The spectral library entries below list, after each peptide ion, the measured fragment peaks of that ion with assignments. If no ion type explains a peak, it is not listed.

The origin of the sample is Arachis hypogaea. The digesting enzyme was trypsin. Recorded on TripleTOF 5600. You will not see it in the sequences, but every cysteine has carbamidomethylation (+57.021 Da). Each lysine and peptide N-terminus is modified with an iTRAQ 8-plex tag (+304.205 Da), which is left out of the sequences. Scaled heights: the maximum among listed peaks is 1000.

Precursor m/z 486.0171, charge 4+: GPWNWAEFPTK
> 159.091,570 W immonium
> 305.213,82 whole tag
> 362.235,1000 b1
> 451.324,93 y1
> 459.290,70 b2
> 552.376,88 y2
> 631.407,137 y3-H2O
> 645.355,69 b3
> 649.415,141 y3
> 759.409,207 b4
Confidence: 99%

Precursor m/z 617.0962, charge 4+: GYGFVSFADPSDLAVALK
> 300.120,605 internal DPS
> 305.214,183 whole tag
> 362.233,226 b1
> 451.320,965 y1
> 525.298,252 b2
> 564.403,485 y2
> 582.325,686 b3
> 635.440,404 y3
> 729.394,1000 b4
> 805.551,152 y5
> 828.458,189 b5
> 897.483,157 b6-H2O
> 1133.597,115 b8
Confidence: 99%